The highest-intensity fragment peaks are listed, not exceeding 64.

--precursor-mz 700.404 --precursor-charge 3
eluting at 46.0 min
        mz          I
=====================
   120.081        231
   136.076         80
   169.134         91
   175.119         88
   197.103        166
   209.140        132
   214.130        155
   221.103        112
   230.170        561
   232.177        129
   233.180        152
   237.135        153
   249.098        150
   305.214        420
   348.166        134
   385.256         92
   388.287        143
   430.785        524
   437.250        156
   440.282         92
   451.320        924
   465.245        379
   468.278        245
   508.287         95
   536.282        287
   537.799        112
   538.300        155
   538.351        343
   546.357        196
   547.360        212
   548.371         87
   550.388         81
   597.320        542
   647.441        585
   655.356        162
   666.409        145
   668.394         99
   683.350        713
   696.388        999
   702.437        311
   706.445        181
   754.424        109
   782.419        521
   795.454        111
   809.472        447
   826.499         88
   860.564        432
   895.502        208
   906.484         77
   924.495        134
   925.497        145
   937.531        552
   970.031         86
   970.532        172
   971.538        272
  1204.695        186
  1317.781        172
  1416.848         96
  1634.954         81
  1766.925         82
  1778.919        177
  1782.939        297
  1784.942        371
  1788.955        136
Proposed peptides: {"(tmtpro)-C(cam)AFVLTQDGRPVK(tmtpro)": 0.99}
Modified residues: a TMTpro tag on the N-terminus, carbamidomethylation on C1 and a TMTpro tag on K13
Chemical formula: C81[13C]14H157N21[15N]4O25S
Calculated monoisotopic mass: 2098.1854 Da
Matched intensity: 45%
Bonds covered: 9 of 12
Protein: N-acylglucosamine 2-epimerase (Renbp, P51607)
Protein positions: 104-116
Peak annotations: immonium F (120.081), GR internal (214.130), intact tag (305.214), y5(2+) (430.785), a1 (437.250), y1 (451.320), b1 (465.245), a2 (508.287), b2 (536.282), y2 (550.388), y3 (647.441), a3 (655.356), b3 (683.350), a4 (754.424), b4 (782.419), y12-NH3(2+) (809.472), y5 (860.564), b5 (895.502), y8 (1204.695), y9 (1317.781), y10 (1416.848), y12 (1634.954)

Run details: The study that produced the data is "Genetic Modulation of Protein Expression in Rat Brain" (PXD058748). Sampled organism(s): Rattus norvegicus. Conditions of this sample: material: whole brain. Proteolysis: trypsin. The instrument in this experiment was Orbitrap Fusion; ions were fragmented by HCD.